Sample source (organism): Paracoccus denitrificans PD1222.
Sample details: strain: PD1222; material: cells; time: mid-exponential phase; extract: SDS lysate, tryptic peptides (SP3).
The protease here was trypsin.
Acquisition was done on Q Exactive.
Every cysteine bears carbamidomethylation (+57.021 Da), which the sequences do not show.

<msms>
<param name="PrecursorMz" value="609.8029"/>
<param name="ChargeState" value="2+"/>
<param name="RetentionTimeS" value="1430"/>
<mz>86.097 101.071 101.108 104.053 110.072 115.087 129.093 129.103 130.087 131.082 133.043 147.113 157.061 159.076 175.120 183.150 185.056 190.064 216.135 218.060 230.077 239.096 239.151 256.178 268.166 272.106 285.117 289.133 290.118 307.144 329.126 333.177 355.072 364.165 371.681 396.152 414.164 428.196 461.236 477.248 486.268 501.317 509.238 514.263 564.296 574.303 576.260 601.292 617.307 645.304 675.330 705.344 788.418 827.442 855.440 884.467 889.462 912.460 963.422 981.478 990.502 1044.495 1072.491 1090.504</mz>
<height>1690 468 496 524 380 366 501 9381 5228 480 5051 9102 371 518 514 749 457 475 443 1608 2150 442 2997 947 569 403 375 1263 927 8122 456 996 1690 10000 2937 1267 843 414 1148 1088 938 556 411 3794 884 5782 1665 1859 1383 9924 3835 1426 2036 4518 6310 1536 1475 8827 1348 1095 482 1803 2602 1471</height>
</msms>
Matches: {"VREEMPLGCK": 0.99}
Modified residues: only the fixed ones; Bond coverage: 7 of 9; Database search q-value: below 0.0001; From protein: Large ribosomal subunit protein uL5 (rplE, A1B039); Organism: Paracoccus denitrificans; Order not fixed by the main ion series: V1-R2
What each peak is: 364.165 -> y3 | 645.304 -> b5 | 129.103 -> y1-H2O | 147.113 -> y1 | 912.460 -> b8 | 307.144 -> y2 | 855.440 -> b7 | 574.303 -> y5 | 130.087 -> y1-NH3 | 133.043 -> imm C(cam) | 827.442 -> a7 | 514.263 -> b4 | 239.151 -> b2-NH3 | 371.681 -> b6++ | 1072.491 -> b9 | 601.292 -> precursor-NH3++ | 1044.495 -> a9 | 86.097 -> imm L/I | 218.060 -> int. GC | 884.467 -> a8 | 705.344 -> y6 | 617.307 -> a5 | 963.422 -> y8 | 289.133 -> y2-H2O | 477.248 -> y4 | 256.178 -> b2 | 486.268 -> a4 | 290.118 -> y2-NH3 | 268.166 -> int. PLG | 104.053 -> imm M | 101.108 -> imm K | 190.064 -> int. GC-CO | 428.196 -> int. PLGC
Likely co-fragmented peptide: DNTTIVDGAGEK, 2+, precursor 610.29. Ions: 230.077 -> b2 | 333.177 -> y3 | 461.236 -> y5 | 576.260 -> y6 | 675.330 -> y7 | 788.418 -> y8 | 889.462 -> y9